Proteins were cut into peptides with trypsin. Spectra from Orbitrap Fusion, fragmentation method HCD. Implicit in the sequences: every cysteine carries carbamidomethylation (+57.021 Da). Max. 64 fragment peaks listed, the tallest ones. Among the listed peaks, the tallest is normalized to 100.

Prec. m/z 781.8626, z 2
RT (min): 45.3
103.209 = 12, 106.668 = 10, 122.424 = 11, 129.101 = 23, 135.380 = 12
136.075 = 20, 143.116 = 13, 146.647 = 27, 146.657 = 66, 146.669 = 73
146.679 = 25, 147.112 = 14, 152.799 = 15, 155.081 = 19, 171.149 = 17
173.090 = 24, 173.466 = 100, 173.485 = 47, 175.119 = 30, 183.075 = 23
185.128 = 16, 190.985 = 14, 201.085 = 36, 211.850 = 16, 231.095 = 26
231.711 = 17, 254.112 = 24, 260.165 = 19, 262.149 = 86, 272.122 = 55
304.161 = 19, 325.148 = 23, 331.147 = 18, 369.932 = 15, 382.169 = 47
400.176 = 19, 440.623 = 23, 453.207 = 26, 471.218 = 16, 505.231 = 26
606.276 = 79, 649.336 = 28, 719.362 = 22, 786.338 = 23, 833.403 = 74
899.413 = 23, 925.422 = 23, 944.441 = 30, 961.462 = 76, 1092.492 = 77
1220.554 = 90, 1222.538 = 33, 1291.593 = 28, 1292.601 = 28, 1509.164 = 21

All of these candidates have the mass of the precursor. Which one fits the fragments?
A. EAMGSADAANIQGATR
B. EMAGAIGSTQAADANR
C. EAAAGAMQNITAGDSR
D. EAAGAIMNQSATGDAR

Candidate C, EAAAGAMQNITAGDSR.

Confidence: 0.99
Fragment ions:
173.090: a2
175.119: y1
183.075: b2-H2O
201.085: b2
254.112: b3-H2O
262.149: y2
272.122: b3
325.148: b4-H2O
382.169: b5-H2O
400.176: b5
453.207: b6-H2O
471.218: b6
505.231: y5
606.276: y6
719.362: y7
833.403: y8
944.441: y9-NH3
961.462: y9
1092.492: y10
1220.554: y12
1291.593: y13
1292.601: y13 M+1